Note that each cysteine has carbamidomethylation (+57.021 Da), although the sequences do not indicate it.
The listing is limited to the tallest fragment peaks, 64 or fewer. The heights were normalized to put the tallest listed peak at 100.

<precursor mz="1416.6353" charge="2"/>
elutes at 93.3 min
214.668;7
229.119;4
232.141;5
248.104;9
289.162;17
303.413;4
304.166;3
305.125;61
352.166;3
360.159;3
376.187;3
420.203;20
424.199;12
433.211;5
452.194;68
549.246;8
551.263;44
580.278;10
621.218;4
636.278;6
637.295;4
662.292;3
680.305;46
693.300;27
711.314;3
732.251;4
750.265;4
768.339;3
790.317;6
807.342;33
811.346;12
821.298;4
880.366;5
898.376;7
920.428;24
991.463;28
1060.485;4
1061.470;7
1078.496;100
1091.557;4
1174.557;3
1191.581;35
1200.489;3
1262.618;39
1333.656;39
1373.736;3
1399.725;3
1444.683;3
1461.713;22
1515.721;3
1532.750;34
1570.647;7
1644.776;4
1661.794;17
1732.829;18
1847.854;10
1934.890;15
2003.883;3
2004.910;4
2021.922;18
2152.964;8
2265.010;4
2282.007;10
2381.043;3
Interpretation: [Carbamyl]-GFGFVEMSSDAEAQAAISALNGSEMGGR, 0.90
Modified residues: carbamylation on the N-terminus | Calculated mass: 2831.2491 Da | Error: +2.5 ppm | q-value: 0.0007 | From protein: Putative RNA-binding protein RbpB (rbpB, A0A0S4KUV4)
Peaks accounted for: 232.141: y2; 289.162: y3; 420.203: y4; 549.246: y5; 636.278: y6; 693.300: y7; 807.342: y8; 920.428: y9; 991.463: y10; 1078.496: y11; 1191.581: y12; 1262.618: y13; 1333.656: y14; 1461.713: y15; 1532.750: y16; 1661.794: y17; 1732.829: y18; 1847.854: y19; 1934.890: y20; 2021.922: y21; 2152.964: y22; 2282.007: y23; 248.104: b2; 305.125: b3; 452.194: b4; 551.263: b5; 680.305: b6; 811.346: b7; 898.376: b8; 1570.647: b15; 790.317: y8-17; 1060.485: y11-18; 1061.470: y11-17; 1174.557: y12-17; 1444.683: y15-17; 1515.721: y16-17; 1644.776: y17-17; 2004.910: y21-17; 662.292: b6-18; 880.366: b8-18; 424.199: a4; 229.119: internal VE; 304.166: internal GFV; 352.166: internal FGF; 360.159: internal VEM; 376.187: internal FVE; 433.211: internal GFVE

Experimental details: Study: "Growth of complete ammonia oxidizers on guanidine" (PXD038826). The analysed material came from Candidatus Nitrospira inopinata. Cleaved with trypsin. Fragmentation by HCD; spectra measured on Q Exactive HF.